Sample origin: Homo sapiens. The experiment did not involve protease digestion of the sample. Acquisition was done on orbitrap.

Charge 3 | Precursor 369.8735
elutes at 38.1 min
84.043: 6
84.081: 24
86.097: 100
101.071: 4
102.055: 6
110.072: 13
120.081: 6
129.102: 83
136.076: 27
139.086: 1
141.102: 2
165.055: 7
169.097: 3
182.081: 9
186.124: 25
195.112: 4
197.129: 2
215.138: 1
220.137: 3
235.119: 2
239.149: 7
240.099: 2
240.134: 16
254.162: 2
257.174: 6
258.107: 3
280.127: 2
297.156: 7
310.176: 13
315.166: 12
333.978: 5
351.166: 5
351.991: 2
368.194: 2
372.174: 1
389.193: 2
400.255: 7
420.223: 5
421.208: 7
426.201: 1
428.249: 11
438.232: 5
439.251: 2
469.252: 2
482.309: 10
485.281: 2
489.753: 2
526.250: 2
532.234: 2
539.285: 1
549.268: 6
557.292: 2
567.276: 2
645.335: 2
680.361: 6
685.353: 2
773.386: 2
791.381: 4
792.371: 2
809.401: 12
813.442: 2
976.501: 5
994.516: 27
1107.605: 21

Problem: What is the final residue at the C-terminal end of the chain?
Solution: The residue is tyrosine (Y).

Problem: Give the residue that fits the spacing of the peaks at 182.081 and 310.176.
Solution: The gap is 128.095, which matches lysine (K), residue mass 128.095.

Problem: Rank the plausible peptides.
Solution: {"LGKEIEQKY": "near certain, 99%"}

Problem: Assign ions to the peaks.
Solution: {"immonium E-H2O": 84.043, "immonium K-NH3": 84.081, "immonium L/I": 86.097, "immonium Q": 101.071, "immonium E": 102.055, "immonium Y": 136.076, "b3-H2O++": 141.102, "y1": 182.081, "int(GK)": 186.124, "int(EQ-H2O)": 240.099, "int(EQ)": 258.107, "int(GKE-H2O)": 297.156, "y2": 310.176, "int(GKE)": 315.166, "int(EIE)": 372.174, "a4": 400.255, "y3-H2O": 420.223, "y3-NH3": 421.208, "b4": 428.249, "y3": 438.232, "y7++": 469.252, "y4-H2O": 549.268, "y4": 567.276, "y5": 680.361, "y6-NH3": 792.371, "y6": 809.401, "y8-H2O": 976.501, "y8": 994.516, "precursor": 1107.605}